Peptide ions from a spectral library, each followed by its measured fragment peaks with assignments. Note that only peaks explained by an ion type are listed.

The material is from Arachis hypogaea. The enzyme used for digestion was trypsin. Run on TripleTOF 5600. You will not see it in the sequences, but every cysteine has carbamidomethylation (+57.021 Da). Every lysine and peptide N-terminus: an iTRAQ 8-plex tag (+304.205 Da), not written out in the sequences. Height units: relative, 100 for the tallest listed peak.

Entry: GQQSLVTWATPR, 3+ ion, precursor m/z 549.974
943.533|5 = y8
830.463|9 = y7
818.459|8 = b5
731.395|17 = y6
705.390|20 = b4
687.368|8 = b4-H2O
630.327|11 = y5
618.358|14 = b3
590.348|38 = a3
490.290|23 = b2
462.295|8 = a2
444.256|15 = y4
373.224|9 = y3
362.234|54 = b1
272.173|100 = y2
255.146|31 = y2-NH3
175.120|44 = y1
159.092|78 = immonium W
158.093|12 = y1-NH3
101.073|7 = immonium Q
Estimated confidence: 99%